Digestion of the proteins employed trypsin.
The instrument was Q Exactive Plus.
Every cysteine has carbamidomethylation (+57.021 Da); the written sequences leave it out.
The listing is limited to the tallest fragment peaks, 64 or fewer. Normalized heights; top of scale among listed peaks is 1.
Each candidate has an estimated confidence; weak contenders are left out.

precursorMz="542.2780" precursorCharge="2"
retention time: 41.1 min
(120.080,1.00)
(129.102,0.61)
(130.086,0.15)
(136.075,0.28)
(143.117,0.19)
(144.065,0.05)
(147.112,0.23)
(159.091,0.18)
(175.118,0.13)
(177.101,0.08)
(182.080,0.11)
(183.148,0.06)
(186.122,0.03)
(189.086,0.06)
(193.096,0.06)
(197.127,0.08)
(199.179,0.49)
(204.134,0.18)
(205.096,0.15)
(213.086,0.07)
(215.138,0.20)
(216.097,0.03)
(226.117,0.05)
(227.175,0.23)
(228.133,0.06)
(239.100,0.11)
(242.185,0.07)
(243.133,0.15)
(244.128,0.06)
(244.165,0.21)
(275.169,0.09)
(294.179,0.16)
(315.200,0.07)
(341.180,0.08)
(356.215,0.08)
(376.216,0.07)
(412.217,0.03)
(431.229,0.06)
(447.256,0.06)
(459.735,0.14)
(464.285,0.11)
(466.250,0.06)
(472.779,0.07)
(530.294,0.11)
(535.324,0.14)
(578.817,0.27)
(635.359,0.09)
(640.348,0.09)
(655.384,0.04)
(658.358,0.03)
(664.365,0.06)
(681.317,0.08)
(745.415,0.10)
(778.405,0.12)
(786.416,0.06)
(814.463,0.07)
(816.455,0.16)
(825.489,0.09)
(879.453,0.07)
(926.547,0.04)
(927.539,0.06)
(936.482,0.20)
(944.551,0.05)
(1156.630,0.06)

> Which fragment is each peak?
120.080 [imm(F)]; 129.102 [y1-H2O]; 147.112 [y1]; 936.482 [y9]; 294.179 [y2]; 130.086 [y1-NH3]; 205.096 [b2]; 459.735 [y9-H2O 2+]; 535.324 [y5]; 778.405 [y7]; 464.285 [y4]; 177.101 [a2]; 879.453 [y8]; 431.229 [y8-H2O 2+]; 447.256 [y4-NH3]; 664.365 [y6]

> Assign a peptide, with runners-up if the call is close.
FGTNEAGLFK (0.99)
Likely co-fragmented peptide: LLELPDKAGLQATAGK, 3+, precursor 542.31. Ions: 204.134 [y2]; 227.175 [b2]; 275.169 [y3]; 356.215 [b3]; 376.216 [y4]; 745.415 [y8]; 816.455 [y9]; 944.551 [y10]; 1156.630 [y12]